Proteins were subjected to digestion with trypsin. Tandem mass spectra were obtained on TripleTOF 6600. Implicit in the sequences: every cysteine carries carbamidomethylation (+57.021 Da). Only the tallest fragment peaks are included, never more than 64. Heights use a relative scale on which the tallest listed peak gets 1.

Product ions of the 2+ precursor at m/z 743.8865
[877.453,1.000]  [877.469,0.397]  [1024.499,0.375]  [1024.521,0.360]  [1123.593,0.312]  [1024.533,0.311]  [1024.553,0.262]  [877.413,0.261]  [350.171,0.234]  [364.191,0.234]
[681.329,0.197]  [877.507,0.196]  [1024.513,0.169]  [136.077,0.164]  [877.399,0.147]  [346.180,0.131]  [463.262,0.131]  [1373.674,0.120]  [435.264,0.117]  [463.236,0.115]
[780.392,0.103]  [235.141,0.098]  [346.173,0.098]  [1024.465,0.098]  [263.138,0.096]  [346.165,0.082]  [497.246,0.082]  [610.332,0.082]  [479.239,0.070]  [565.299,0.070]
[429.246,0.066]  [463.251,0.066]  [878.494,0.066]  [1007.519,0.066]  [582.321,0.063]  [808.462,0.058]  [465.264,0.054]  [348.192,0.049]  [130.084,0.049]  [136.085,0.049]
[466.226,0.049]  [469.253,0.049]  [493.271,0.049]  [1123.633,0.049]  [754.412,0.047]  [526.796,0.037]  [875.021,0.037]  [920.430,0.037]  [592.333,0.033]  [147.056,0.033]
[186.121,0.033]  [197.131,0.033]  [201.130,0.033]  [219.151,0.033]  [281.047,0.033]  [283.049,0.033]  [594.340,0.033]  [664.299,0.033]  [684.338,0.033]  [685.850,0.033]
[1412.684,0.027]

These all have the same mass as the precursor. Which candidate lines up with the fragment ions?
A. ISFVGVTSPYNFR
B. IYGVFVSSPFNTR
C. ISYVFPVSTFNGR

Pick C, ISYVFPVSTFNGR.

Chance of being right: 99%
Peak labels: y3 346.180, y6 681.329, y7 780.392, y8 877.453, y9 1024.521, y10 1123.593, y12 1373.674, b3 364.191, b4 463.251, b5 610.332, y6-NH3 664.299, b3-H2O 346.173, int SYV 350.171, Imm-Y 136.077